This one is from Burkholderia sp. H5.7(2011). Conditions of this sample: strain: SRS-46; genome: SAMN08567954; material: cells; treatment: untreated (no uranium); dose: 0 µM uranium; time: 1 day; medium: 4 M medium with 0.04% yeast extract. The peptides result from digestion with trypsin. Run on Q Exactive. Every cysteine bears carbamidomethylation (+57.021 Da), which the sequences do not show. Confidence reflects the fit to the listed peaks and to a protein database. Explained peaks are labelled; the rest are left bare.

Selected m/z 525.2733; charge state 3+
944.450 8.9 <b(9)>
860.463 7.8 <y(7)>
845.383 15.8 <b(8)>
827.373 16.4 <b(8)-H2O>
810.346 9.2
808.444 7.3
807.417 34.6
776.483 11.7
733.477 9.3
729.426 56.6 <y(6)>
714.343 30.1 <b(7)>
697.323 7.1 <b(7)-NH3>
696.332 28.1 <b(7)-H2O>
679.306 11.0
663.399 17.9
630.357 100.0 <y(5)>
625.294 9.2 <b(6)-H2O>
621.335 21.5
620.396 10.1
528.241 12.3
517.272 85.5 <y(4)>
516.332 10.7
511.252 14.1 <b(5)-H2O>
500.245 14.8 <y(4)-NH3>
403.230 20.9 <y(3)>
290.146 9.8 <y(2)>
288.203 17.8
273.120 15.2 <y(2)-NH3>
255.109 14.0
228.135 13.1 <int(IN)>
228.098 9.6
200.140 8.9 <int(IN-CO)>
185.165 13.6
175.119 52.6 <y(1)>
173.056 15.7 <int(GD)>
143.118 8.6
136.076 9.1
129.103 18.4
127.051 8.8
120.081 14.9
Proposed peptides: {"EGDKVNAMVINIDR": 0.99}
Molecular formula: C65H112N20O23S; Calculated mass: 1572.7930 Da; Error: +3.2 ppm; Precursor neutral mass: 1572.798 Da